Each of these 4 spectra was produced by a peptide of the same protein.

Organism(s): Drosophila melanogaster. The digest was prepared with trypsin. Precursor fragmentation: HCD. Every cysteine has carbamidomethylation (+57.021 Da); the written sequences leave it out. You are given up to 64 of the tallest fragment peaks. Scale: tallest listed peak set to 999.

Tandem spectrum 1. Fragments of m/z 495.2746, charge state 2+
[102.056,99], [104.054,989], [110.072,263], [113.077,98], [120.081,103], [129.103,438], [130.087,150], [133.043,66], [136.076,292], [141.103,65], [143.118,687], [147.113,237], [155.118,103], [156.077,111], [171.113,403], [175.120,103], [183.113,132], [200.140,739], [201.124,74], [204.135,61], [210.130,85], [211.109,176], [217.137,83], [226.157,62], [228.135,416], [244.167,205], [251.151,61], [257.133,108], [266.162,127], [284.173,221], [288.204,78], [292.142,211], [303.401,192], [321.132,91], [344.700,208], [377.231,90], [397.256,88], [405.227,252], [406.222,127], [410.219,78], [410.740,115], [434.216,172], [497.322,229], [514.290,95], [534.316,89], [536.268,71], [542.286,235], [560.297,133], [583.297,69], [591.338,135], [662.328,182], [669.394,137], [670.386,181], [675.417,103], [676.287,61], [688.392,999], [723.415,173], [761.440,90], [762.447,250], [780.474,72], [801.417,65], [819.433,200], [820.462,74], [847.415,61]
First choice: GIMPGHIHK
Confidence in the match: 0.99
Marked peaks: y6 at 688.392, Imm-M at 104.054, a2 at 143.118, y1-18 at 129.103, b2 at 171.113, Imm-H at 110.072, internal PGHI at 405.227, y1 at 147.113, internal PGHIH at 542.286, y2 at 284.173, internal PGH at 292.142, y6(2+) at 344.700, y7 at 819.433, y1-17 at 130.087, y5 at 591.338, y2-18 at 266.162, y4 at 534.316, y3 at 397.256, y7(2+) at 410.219

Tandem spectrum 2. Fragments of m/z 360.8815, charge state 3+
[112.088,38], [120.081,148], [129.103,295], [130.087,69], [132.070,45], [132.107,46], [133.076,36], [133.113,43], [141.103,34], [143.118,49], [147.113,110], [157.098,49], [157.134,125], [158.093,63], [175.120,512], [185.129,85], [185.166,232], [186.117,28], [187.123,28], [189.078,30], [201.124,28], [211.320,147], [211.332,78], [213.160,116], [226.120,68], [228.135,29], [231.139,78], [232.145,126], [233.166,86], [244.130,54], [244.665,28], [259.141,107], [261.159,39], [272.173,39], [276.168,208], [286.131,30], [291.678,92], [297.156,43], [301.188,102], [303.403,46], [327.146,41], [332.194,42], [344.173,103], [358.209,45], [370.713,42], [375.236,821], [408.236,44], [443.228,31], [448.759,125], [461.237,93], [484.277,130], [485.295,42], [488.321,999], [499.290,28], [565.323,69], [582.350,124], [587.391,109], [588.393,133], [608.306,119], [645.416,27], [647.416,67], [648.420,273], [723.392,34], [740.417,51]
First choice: IAGVSAPPGRR
Confidence in the match: 0.99
Marked peaks: y1 at 175.120, y10(2+) at 484.277, a2 at 157.134, y9(2+) at 448.759, y5 at 582.350, y5(2+) at 291.678, b2 at 185.129, y5-17 at 565.323, internal GVS-18 at 226.120, y1-17 at 158.093, internal GVS at 244.130, y7 at 740.417, internal PPGR at 408.236, y4 at 485.295, y7(2+) at 370.713, Imm-R-17 at 112.088, y7-17 at 723.392, internal AGV at 228.135, b6 at 499.290

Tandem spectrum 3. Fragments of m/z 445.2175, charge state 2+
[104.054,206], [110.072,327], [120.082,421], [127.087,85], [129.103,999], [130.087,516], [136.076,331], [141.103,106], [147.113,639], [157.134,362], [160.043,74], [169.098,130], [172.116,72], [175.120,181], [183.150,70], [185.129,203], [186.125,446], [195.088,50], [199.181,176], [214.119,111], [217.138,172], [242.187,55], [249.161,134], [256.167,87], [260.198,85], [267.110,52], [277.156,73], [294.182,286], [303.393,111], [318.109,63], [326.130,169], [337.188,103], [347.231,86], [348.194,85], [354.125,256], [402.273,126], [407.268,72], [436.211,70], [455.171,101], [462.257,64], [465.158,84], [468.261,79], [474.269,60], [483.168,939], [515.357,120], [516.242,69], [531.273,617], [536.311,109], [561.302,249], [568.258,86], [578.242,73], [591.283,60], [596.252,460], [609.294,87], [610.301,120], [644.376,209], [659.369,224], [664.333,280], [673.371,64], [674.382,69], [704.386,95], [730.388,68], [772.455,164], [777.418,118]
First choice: [+27.9949]-MGHELFK
Confidence in the match: 0.90
Marked peaks: y1-18 at 129.103, b4 at 483.168, y1 at 147.113, y1-17 at 130.087, b5 at 596.252, Imm-F at 120.082, Imm-H at 110.072, y2 at 294.182, b3 at 354.125, Imm-M at 104.054, a3 at 326.130, y4 at 536.311, y5(2+) at 337.188, a4 at 455.171, a5 at 568.258, b4-18 at 465.158, b1 at 160.043, b5-18 at 578.242, y2-17 at 277.156, y3 at 407.268, p-18(2+) at 436.211, y6 at 730.388, y5 at 673.371, internal HE at 267.110, internal GH at 195.088

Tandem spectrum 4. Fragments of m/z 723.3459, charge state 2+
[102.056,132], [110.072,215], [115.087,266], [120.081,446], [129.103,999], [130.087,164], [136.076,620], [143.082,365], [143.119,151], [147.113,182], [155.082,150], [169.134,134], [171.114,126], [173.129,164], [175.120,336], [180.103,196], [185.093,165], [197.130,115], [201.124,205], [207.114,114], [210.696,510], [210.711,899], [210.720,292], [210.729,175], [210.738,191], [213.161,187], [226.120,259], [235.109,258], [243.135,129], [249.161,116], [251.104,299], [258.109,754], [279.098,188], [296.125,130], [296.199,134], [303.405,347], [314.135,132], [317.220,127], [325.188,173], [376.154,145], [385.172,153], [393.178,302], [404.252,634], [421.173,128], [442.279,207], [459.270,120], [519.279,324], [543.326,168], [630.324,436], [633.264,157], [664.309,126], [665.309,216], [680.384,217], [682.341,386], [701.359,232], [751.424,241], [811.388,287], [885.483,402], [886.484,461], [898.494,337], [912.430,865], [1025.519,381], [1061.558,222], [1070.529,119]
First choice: AADYLTEYN[+0.9840]SGIK
Confidence in the match: 0.99
Marked peaks: y1-18 at 129.103, y8 at 912.430, b3 at 258.109, y4 at 404.252, Imm-Y at 136.076, y6 at 682.341, y9 at 1025.519, b2 at 143.082, y5 at 519.279, a4 at 393.178, y7 at 811.388, a2 at 115.087, y1 at 147.113, y1-17 at 130.087, Imm-E at 102.056, b4 at 421.173, y3 at 317.220

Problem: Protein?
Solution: Succinate--CoA ligase [ADP/GDP-forming] subunit alpha, mitochondrial (Scsalpha1, Q94522).

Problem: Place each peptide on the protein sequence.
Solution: GIMPGHIHK (166-174), AADYLTEYNSGIK (248-260), IAGVSAPPGRR (268-278), MGHELFK (314-320).

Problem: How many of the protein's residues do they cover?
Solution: 40 of the 328 residues, or 12%.